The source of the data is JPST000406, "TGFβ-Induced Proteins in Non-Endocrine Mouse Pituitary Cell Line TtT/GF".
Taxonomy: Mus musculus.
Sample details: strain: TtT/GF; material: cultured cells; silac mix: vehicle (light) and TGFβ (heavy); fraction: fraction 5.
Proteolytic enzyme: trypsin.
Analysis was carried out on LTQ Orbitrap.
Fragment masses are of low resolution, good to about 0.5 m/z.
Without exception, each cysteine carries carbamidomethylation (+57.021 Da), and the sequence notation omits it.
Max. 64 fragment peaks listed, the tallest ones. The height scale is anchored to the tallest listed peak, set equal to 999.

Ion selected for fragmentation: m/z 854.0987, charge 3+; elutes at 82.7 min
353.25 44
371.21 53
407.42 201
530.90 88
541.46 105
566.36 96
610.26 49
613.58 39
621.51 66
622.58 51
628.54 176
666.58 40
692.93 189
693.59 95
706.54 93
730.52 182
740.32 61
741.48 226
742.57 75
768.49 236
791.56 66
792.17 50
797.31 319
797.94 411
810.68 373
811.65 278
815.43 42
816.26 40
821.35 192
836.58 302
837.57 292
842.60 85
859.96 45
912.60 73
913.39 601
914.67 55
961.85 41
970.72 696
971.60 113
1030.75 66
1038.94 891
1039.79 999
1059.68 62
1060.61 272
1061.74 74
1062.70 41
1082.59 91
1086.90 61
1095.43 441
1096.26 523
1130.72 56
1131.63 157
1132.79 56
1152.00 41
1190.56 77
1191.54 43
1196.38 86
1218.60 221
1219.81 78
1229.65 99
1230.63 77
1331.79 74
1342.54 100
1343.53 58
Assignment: VASILHDDCAFLSAFGDLSK[Label:13C(6)]PER[Label:13C(6)] 0.99
Mass error: -3.4 ppm; Matched intensity: 52%; Bond coverage: 16 of 22; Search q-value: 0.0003; Protein match: Endoplasmic reticulum resident protein 44 (Erp44, Q9D1Q6); Protein positions: 181-203; Taxon: Mus musculus; Neutral mass: 2559.274 Da; Residues whose order the peaks leave open: A2-S3, D7-A10, G16-D17, P21-E22
Matched peaks: 407.42 (y3); 541.46 (y4); 628.54 (y5); 741.48 (y6); 913.39 (y8); 1060.61 (y9); 530.90 (y9²⁺); 1131.63 (y10); 566.36 (y10²⁺); 1218.60 (y11); 1331.79 (y12); 666.58 (y12²⁺); 970.72 (y17²⁺); 1038.94 (y18²⁺); 1095.43 (y19²⁺); 1152.00 (y20²⁺); 768.49 (y20³⁺); 821.35 (y22³⁺); 371.21 (b4); 621.51 (b6); 1082.59 (b10); 1229.65 (b11); 1342.54 (b12); 1190.56 (b22²⁺); 353.25 (b4-H2O); 706.54 (b13-H2O²⁺); 742.57 (y6 M+1); 1061.74 (y9 M+1); 1132.79 (y10 M+1); 1230.63 (b11 M+1); 1343.53 (b12 M+1)